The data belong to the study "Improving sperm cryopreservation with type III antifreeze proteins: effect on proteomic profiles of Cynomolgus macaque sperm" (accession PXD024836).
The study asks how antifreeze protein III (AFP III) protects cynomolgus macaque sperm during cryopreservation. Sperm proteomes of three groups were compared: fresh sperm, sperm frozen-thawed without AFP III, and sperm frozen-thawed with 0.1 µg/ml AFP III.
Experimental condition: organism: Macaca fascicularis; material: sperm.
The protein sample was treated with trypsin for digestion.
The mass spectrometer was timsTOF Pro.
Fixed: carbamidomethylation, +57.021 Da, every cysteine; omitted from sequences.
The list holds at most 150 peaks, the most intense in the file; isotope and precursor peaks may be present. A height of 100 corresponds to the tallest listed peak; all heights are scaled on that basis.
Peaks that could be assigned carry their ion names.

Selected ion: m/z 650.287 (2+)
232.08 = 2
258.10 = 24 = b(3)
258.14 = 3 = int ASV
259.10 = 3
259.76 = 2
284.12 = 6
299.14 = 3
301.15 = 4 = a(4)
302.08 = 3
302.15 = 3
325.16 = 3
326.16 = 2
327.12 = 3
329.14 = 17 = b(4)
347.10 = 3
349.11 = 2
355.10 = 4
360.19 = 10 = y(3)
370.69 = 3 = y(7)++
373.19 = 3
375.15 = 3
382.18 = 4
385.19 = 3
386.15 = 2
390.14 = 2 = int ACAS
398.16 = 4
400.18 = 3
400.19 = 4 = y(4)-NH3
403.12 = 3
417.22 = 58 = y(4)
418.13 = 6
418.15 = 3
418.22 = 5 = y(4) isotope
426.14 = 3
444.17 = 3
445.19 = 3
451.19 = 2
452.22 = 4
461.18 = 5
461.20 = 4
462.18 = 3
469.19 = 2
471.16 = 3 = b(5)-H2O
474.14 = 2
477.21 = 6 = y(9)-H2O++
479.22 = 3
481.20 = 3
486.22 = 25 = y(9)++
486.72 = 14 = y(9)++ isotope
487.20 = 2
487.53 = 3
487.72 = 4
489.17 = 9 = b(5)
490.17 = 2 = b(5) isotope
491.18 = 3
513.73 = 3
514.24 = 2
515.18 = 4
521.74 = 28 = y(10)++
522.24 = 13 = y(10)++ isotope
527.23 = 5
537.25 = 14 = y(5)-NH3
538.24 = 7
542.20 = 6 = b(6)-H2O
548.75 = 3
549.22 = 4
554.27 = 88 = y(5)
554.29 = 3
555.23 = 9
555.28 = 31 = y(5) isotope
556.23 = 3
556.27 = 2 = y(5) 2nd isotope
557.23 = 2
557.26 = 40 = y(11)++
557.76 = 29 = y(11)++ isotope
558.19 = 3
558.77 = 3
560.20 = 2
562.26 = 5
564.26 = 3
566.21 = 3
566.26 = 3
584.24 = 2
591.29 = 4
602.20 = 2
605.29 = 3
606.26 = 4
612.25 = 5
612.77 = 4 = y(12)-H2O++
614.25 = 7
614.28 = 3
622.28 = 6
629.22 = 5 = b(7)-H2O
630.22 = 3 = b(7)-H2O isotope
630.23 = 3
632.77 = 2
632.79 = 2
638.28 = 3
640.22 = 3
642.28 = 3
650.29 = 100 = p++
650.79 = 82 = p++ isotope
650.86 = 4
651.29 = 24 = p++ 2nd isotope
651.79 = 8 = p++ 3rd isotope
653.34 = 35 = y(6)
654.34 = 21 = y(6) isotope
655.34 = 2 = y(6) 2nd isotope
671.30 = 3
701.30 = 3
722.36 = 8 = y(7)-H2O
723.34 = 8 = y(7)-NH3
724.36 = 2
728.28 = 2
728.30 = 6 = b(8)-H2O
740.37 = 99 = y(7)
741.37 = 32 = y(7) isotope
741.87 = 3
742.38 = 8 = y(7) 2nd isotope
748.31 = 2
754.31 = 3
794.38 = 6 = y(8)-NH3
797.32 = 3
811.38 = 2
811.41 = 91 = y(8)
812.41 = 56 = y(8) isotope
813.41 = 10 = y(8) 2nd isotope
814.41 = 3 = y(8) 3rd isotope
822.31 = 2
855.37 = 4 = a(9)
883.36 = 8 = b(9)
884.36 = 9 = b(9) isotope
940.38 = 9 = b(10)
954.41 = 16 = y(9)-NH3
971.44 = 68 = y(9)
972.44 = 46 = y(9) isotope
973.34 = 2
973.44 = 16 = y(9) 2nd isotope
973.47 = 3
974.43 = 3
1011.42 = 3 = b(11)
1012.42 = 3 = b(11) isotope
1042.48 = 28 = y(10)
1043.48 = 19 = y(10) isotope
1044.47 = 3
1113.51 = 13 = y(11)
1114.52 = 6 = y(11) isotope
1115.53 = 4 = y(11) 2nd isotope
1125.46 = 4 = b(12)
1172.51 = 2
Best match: GEAACASVHGANR
Estimated confidence: 0.99
Modified residues: only the fixed ones
Elemental formula: C50H82N20O19S
Matched intensity: 82%
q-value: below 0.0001
Neutral mass: 1298.559 Da
Peptide ends: one end was not made by the enzyme
Stretches of unproven order: G1-E2